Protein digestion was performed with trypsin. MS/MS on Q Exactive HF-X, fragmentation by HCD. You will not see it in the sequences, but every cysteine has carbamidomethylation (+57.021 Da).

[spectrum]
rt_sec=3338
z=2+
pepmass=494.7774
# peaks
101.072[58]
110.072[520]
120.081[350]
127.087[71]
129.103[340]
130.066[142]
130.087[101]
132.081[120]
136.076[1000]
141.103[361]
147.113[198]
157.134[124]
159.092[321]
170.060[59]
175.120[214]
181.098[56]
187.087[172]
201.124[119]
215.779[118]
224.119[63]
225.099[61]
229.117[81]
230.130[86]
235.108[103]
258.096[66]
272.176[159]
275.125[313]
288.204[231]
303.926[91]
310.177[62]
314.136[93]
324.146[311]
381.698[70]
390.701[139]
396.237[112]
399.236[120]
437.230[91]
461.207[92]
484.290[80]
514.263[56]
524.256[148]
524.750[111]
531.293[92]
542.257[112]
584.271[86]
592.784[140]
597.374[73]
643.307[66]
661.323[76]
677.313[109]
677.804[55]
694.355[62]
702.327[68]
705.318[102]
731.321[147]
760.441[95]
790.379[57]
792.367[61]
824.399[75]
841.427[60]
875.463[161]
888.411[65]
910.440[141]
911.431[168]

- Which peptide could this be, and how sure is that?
  1) LDYISLHK (confident)

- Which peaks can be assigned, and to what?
  147.11 → y1 +K
484.29 → y4 +SLH
597.37 → y5 +I
760.44 → y6 +Y
875.46 → y7 +D
229.12 → b2 +LD
129.10 → y1-H2O
130.09 → y1-NH3
201.12 → a2
110.07 → immonium H
136.08 → immonium Y

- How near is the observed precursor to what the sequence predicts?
  m/z (calc) = 494.7767; error = +1.3 ppm.